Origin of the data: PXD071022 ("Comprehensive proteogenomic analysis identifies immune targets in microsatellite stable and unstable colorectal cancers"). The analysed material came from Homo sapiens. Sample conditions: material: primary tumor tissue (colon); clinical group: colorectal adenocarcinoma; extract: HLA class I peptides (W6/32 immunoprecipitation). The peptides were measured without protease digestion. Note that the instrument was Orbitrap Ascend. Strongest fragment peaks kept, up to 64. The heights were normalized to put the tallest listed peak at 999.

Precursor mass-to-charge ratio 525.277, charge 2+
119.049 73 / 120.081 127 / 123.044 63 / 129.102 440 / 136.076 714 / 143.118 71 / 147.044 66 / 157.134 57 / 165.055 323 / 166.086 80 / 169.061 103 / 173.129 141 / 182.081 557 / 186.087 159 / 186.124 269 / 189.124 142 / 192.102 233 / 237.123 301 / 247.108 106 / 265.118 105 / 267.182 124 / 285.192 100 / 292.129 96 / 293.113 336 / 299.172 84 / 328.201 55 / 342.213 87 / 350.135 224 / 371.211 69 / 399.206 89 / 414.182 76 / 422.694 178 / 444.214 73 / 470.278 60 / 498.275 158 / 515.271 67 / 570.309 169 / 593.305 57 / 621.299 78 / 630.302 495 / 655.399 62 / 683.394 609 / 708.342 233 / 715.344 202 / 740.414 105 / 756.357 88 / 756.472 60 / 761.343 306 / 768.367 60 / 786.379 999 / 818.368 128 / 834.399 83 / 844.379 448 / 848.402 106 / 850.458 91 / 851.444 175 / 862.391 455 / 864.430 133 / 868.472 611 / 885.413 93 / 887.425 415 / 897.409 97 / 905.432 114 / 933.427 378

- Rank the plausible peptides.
  GKVGPMIGQY - confident, 99%

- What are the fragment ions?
  182.081 is y1 | 708.342 is y6 | 864.430 is y8 | 186.124 is b2 | 285.192 is b3 | 342.213 is b4 | 570.309 is b6 | 683.394 is b7 | 740.414 is b8 | 868.472 is b9 | 292.129 is y2-H2O | 293.113 is y2-NH3 | 350.135 is y3-NH3 | 267.182 is b3-H2O | 850.458 is b9-H2O | 851.444 is b9-NH3 | 655.399 is a7 | 299.172 is internal IGQ | 399.206 is internal GPMI | 136.076 is imm(Y)